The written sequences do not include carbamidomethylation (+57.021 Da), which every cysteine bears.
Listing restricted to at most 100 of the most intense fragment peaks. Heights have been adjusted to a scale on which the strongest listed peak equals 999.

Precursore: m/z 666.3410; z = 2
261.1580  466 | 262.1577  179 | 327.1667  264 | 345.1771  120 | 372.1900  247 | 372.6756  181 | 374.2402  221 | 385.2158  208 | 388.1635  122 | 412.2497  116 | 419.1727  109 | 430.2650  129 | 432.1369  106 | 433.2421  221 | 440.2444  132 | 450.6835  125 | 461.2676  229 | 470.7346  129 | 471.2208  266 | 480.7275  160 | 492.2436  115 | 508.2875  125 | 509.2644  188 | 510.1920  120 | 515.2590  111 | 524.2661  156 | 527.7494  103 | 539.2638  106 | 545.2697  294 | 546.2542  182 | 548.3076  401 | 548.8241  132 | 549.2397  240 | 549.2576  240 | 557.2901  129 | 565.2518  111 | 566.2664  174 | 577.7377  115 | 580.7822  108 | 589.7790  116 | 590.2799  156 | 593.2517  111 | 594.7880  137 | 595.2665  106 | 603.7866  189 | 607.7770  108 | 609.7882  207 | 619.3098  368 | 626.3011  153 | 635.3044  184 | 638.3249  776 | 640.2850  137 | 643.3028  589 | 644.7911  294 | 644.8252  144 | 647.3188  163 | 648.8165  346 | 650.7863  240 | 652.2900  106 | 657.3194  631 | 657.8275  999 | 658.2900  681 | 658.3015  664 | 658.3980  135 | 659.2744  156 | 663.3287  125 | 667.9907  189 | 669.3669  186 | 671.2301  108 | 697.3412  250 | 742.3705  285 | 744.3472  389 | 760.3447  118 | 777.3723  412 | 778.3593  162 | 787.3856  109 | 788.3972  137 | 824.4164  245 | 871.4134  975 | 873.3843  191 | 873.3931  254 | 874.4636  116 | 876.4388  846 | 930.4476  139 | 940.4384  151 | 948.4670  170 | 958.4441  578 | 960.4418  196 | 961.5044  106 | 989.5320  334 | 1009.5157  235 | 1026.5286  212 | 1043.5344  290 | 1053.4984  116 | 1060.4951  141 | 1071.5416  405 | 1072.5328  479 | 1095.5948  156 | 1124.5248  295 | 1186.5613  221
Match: RIDEEVESINK
Match probability: 99%
PTMs: none
Formula: C55H94N16O22
Calculated mass: 1330.6729 Da
Matched intensity: 24%
Backbone bonds with an ion: 6 of 10
Precursor neutral mass: 1330.667 Da
Marked peaks: 261.1580: y2; 374.2402: y3; 385.2158: b3; 461.2676: y4; 471.2208: b8-17(2+); 527.7494: b9-17(2+); 643.3028: b5; 657.8275: prec-17(2+); 742.3705: b6; 871.4134: b7; 930.4476: y8-17; 940.4384: b8-18; 958.4441: b8; 1043.5344: a9; 1071.5416: b9

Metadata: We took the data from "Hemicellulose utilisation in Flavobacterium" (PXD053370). The biological source of the sample is Flavobacterium sp. F52. Sample details: strain: DSM2064 (UW101); material: whole cells; medium: minimal A medium with xyloglucan. Enzymatic digestion was performed using trypsin. Which instrument? Orbitrap Fusion.